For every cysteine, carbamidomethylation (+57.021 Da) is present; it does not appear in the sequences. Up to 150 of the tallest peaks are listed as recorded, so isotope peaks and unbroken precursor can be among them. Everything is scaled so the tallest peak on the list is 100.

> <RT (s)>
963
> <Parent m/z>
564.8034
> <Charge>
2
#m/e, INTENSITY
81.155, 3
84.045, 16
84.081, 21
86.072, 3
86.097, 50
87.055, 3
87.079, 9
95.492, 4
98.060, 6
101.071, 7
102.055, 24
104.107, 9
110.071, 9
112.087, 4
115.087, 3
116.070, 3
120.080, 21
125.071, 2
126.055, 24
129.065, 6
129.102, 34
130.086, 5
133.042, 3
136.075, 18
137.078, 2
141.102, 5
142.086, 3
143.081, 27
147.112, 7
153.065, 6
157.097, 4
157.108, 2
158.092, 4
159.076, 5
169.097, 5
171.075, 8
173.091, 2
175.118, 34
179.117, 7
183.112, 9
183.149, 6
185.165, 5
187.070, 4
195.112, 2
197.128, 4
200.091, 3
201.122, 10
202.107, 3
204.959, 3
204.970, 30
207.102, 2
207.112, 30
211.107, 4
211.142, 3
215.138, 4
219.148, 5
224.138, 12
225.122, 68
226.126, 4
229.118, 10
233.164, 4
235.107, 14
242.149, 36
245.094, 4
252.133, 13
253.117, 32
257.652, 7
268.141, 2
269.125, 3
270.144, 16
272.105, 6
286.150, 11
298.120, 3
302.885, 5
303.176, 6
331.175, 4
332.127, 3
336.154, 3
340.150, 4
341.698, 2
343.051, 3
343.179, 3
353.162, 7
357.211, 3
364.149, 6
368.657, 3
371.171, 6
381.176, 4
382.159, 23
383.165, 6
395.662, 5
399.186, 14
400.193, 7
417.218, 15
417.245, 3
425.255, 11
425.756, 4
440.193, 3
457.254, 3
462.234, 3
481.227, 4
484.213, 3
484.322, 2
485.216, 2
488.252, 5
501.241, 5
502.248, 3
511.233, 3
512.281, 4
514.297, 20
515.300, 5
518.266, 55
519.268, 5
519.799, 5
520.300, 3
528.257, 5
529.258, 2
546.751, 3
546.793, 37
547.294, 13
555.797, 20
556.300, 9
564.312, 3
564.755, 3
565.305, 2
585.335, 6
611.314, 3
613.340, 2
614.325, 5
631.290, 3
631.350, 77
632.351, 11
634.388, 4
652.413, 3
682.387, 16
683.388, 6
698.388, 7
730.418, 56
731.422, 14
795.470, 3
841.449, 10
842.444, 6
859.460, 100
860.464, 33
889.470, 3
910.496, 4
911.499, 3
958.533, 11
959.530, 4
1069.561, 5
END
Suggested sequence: [+42.0106]-QVEVLTNQR
Estimated probability: 65%
Alternative assignments: nothing close
Precursor neutral mass: 1127.592 Da
Assignments: y(7) (859.460), y(5) (631.350), y(6) (730.418), y(4) (518.266), Imm-L/I (86.097), a(2) (242.149), y(1) (175.118), y(7) 13C (860.464), b(2)-NH3 (253.117), a(1) (143.081), Imm-E (102.055), b(3)-NH3 (382.159), precursor-H2O^2 (555.797), Imm-E-H2O (84.045), b(2) (270.144), y(3) (417.218), b(3) (399.186), y(6) 13C (731.422), b(2)-H2O (252.133), y(5) 13C (632.351), y(8) (958.533), y(2)-NH3 (286.150), internal-VE (229.118), internal-VE-CO (201.122), y(7)-H2O (841.449), precursor-H2O^2 13C (556.300), b(1) (171.075), Imm-Q (101.071), b(3) 13C (400.193), b(3)-NH3 13C (383.165), y(2) (303.176), y(4) 13C (519.268), y(5)-NH3 (614.325), y(4)-NH3 (501.241), Imm-R-NH3 (112.087), internal-VE-H2O (211.107), b(3)-H2O (381.176), b(4)-NH3 (481.227), internal-LT-H2O (197.128), y(8) 13C (959.530), internal-LT (215.138), y(1)-NH3 (158.092), Imm-N (87.055), y(4)-NH3 13C (502.248), y(5)-H2O (613.340), y(1)-H2O (157.108)

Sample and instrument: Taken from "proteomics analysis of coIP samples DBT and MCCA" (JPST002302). The biological source of the sample is Mus musculus. The sample: genotype: wild type; treatment: anti-MCCA antibody pull-down. Peptides were produced with trypsin as the protease. These are HCD spectra acquired on Q Exactive.